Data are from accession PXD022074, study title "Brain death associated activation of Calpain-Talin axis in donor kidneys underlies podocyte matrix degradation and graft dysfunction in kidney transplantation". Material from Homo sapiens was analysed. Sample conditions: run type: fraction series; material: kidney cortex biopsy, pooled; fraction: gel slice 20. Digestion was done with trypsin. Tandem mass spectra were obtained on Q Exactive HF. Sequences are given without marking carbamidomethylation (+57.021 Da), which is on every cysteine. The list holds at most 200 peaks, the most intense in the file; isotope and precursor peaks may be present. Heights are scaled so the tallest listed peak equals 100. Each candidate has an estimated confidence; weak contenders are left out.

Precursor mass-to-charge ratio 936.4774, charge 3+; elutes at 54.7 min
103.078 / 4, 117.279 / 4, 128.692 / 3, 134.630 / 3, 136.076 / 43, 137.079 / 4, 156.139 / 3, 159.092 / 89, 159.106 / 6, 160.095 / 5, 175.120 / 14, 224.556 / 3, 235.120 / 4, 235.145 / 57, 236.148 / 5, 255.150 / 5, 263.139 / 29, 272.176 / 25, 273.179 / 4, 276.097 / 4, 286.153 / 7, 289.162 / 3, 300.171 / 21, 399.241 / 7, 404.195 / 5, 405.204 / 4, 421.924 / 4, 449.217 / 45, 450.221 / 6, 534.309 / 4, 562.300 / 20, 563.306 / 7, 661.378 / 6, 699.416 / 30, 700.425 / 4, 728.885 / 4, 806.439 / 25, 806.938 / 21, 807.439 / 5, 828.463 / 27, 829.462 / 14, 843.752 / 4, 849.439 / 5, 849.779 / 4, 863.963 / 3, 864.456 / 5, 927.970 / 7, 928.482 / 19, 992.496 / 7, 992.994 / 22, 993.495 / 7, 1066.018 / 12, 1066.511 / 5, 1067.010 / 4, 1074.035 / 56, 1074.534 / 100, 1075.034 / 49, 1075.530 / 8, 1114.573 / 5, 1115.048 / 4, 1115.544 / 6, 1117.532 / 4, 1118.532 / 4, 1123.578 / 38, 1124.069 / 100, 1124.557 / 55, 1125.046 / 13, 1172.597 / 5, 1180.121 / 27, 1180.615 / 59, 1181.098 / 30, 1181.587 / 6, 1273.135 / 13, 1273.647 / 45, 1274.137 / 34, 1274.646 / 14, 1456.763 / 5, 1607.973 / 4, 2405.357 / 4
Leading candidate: not identified
Observed mass: 2806.410 Da